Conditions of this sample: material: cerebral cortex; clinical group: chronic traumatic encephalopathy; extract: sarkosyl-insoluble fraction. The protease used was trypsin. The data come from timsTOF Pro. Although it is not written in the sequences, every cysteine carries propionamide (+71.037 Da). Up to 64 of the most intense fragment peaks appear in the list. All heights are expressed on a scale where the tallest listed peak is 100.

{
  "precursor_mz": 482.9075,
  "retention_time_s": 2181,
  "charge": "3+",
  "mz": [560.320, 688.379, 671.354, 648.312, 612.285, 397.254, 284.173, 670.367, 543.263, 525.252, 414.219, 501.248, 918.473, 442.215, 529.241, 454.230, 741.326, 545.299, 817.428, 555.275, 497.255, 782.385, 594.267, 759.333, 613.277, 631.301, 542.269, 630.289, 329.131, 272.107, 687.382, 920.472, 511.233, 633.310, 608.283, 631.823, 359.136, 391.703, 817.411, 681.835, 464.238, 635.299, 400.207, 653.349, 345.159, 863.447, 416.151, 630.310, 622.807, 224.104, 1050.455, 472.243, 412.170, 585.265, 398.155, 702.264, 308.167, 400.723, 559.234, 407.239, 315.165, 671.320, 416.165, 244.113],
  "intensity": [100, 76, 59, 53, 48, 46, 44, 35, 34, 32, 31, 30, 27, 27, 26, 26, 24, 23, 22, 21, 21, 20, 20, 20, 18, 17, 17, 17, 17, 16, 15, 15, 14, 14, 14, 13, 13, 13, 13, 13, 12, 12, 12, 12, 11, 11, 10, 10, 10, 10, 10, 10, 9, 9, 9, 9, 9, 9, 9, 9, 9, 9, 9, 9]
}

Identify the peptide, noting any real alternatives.
SPCGLTEQYLHK
P(correct): 0.98

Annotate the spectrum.
284.173 is y2+ | 397.254 is y3+ | 560.320 is y4+ | 688.379 is y5+ | 817.428 is y6+ | 918.473 is y7+ | 631.823 is y10++ | 359.136 is b3+ | 416.165 is b4+ | 529.241 is b5+ | 630.289 is b6+ | 759.333 is b7+ | 1050.455 is b9+ | 671.354 is y5-NH3+ | 400.207 is y6-H2O++ | 622.807 is y10-H2O++ | 398.155 is b4-H2O+ | 511.233 is b5-H2O+ | 612.285 is b6-H2O+ | 741.326 is b7-H2O+ | 501.248 is a5+ | 244.113 is int(PC-CO) | 272.107 is int(PC) | 329.131 is int(PCG) | 345.159 is int(CGL) | 442.215 is int(PCGL) | 472.243 is int(LTEQ) | 542.269 is int(QYLH) | 543.263 is int(PCGLT)